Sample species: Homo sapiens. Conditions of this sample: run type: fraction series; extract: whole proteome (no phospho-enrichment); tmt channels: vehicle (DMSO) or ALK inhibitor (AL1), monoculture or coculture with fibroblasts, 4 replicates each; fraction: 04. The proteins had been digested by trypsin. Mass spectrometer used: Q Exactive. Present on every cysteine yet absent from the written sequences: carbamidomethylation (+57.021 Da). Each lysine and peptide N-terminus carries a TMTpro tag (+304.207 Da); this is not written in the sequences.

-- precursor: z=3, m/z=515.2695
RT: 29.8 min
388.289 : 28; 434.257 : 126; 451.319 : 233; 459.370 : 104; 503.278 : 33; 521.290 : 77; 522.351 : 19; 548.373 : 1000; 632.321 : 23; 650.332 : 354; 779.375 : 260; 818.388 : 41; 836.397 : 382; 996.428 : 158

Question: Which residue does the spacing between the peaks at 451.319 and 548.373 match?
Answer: gap=97.054; residue=proline (P); residue mass=97.053

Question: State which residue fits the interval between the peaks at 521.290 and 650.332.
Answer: A gap of 129.042 fits glutamate (E), residue mass 129.043.

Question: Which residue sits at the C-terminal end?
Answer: K, that is, lysine.

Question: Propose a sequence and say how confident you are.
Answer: ESEEGCPK
How sure: almost certain

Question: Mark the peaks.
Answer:
y2 548.373
b5 836.397
b3 650.332
b4 779.375
y1 451.319
b6 996.428
b1 434.257
b2 521.290
b5-H2O 818.388
b2-H2O 503.278
b3-H2O 632.321

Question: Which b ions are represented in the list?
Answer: b1, b2, b3, b4, b5 and b6.